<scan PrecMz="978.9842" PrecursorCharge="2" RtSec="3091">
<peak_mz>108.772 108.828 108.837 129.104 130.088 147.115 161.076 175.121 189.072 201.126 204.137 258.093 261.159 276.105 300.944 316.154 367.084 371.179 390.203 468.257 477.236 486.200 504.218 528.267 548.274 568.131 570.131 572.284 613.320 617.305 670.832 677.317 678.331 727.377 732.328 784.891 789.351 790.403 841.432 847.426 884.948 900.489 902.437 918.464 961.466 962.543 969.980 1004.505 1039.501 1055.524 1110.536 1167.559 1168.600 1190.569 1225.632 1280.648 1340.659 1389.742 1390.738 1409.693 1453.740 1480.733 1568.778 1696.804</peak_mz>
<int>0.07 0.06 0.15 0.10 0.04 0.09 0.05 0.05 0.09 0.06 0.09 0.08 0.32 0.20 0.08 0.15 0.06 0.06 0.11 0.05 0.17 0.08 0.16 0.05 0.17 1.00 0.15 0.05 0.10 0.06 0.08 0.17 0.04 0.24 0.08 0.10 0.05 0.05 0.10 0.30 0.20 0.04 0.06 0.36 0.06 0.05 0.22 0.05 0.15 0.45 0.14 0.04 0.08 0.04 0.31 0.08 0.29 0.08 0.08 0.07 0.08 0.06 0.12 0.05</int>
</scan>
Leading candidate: GMSLDIDGLHAGIEASEGGK
Estimated confidence: 70%
Next best: GMSLDLDGLHAGIEASEGGK 25%
Neutral mass: 1955.954 Da
Ion assignments, taking the likeliest candidate: 147.12: y(1), 204.14: y(2), 261.16: y(3), 390.20: y(4), 477.24: y(5), 548.27: y(6), 677.32: y(7), 790.40: y(8), 847.43: y(9), 918.46: y(10), 1055.52: y(11), 528.27: y(11) 2+, 1168.60: y(12), 1225.63: y(13), 613.32: y(13) 2+, 1340.66: y(14), 670.83: y(14) 2+, 1453.74: y(15), 727.38: y(15) 2+, 1568.78: y(16), 784.89: y(16) 2+, 841.43: y(17) 2+, 884.95: y(18) 2+, 189.07: b(2), 276.11: b(3), 504.22: b(5), 617.31: b(6), 732.33: b(7), 789.35: b(8), 902.44: b(9), 1039.50: b(10), 1110.54: b(11), 1167.56: b(12), 1280.65: b(13), 1409.69: b(14), 1480.73: b(15), 1696.80: b(17), 129.10: y(1)-H2O, 130.09: y(1)-NH3, 258.09: b(3)-H2O, 371.18: b(4)-H2O, 161.08: a(2), 969.98: parent-H2O 2+, 201.13: internal SL, 316.15: internal SLD

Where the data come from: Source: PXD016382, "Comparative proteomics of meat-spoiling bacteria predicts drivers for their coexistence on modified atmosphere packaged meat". The enzyme used for digestion was trypsin. The spectra come from Q Exactive HF-X, and fragmentation was by HCD.